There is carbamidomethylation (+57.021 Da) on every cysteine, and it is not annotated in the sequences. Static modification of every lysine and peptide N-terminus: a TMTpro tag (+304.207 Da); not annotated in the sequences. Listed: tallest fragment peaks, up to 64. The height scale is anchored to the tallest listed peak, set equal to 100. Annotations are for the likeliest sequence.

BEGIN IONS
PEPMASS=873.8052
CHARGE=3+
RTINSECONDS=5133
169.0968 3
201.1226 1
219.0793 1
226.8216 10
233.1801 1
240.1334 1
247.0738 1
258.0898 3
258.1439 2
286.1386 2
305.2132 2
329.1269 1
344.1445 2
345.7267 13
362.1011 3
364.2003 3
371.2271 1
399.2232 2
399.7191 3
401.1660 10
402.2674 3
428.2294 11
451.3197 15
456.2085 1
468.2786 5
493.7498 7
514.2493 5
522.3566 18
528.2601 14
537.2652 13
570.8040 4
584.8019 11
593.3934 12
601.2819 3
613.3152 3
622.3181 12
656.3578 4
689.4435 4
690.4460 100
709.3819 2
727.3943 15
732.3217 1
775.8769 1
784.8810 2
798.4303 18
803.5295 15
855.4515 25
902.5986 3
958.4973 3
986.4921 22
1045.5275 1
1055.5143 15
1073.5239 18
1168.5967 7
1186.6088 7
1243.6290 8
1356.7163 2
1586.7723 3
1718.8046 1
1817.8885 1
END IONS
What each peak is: y1 +K 451.3197 | y2 +A 522.3566 | y3 +A 593.3934 | y4 +P 690.4460 | y4^2 345.7267 | y5 +I 803.5295 | y5^2 402.2674 | y6 +V 902.5986 | b1 +Y 468.2786 | b3 +ST 656.3578 | b4 +A 727.3943 | b5 +A 798.4303 | b6 +G 855.4515 | b7 +M 986.4921 | b8 +S 1073.5239 | b9 +I 1186.6088 | b10 +G 1243.6290 | b11 +I 1356.7163 | b13 +DD 1586.7723 | b4-18 709.3819 | b8-18 1055.5143 | b9-18 1168.5967 | a7 958.4973 | a8 1045.5275 | internal PA 169.0968 | internal SI 201.1226 | internal MS 219.0793 | internal PAA 240.1334 | internal DM 247.0738 | internal SIG 258.1439 | internal GID 286.1386 | internal IDD 344.1445 | internal DDM 362.1011 | internal SIGI 371.2271 | internal IGID 399.2232 | internal GIDD 401.1660 | intact tag 305.2132
ID: YSTAAGMSIGIDDMVIPAAK
P(correct): 0.99
Lower-ranked matches: n/a
Modifications: only the fixed ones
Theoretical neutral mass: 2618.3945 Da
Error: -0.3 ppm
Matched intensity: 76%
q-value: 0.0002
Organism: Bdellovibrio bacteriovorus

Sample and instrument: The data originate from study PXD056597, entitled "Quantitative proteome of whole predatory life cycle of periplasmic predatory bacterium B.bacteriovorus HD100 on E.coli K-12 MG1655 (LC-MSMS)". This sample is of Bdellovibrio bacteriovorus HD100 origin. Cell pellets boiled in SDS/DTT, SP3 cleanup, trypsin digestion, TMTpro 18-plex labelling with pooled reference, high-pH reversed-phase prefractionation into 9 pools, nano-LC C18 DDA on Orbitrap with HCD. Sample details: strain: HD100 and K-12 MG1655; material: cell pellet; genotype: wild type; medium: Ca/HEPES buffer. Proteins were subjected to digestion with trypsin. The spectra were recorded on Orbitrap Fusion Lumos.